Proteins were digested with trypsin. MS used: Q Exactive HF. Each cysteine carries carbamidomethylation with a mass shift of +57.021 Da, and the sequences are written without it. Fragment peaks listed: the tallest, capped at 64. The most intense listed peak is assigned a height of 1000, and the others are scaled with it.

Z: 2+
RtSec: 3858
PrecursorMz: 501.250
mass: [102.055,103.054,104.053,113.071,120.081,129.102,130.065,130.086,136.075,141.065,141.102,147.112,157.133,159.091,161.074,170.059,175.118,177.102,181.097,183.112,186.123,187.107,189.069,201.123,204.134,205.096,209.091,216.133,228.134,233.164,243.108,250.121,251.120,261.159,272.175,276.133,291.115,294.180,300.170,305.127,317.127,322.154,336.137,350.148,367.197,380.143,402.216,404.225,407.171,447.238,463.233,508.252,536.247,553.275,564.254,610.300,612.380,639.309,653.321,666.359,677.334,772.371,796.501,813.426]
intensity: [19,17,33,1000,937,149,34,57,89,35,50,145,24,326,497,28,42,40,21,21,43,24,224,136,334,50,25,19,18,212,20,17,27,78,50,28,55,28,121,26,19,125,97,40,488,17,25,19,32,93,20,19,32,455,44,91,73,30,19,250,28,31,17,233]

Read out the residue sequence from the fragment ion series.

The neutral mass calculated from the precursor m/z 501.250 and charge 2+ is 1000.485 Da.

Take water plus a proton (19.018) as the start and read the y series from the C-terminus:
y1 147.112: +128.094 = K
y2 204.134: +57.022 = G
y3 367.197: +163.063 = Y
y4 553.275: +186.078 = W
y5 666.359: +113.084 = L/I
y6 813.426: +147.067 = F
End of the y ladder to MH+: 188.07 = perhaps G + M, or S + T (order unknown)

From a start of one proton (1.007), the b ions read from the N-terminal end:
b2 189.069: +188.062 = perhaps G + M, or S + T (order unknown)
b3 336.137: +147.068 = F

Combined: [gap 188.062]FLWYGK. These steps give only the mass of each gap. L stands for leucine or isoleucine, which have the same mass.

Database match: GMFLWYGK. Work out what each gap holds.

GM accounts for the 188.062 gap (calc. 188.062).
Whole peptide: calculated 1000.484 Da, measured 1000.485.

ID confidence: secure
Assigned peaks: immonium M (104.053) | immonium F (120.081) | y1-H2O (129.102) | y1-NH3 (130.086) | immonium Y (136.075) | y1 (147.112) | immonium W (159.091) | a2 (161.074) | y2-H2O (186.123) | y2-NH3 (187.107) | b2 (189.069) | y2 (204.134) | int. FL-CO (233.164) | int. FL (261.159) | int. LW-CO (272.175) | int. LW (300.170) | int. WY-CO (322.154) | b3 (336.137) | int. WY (350.148) | y3 (367.197) | int. WYG (407.171) | int. FLW (447.238) | int. LWY (463.233) | y4-NH3 (536.247) | y4 (553.275) | int. FLWY (610.300) | y5 (666.359) | y6 (813.426)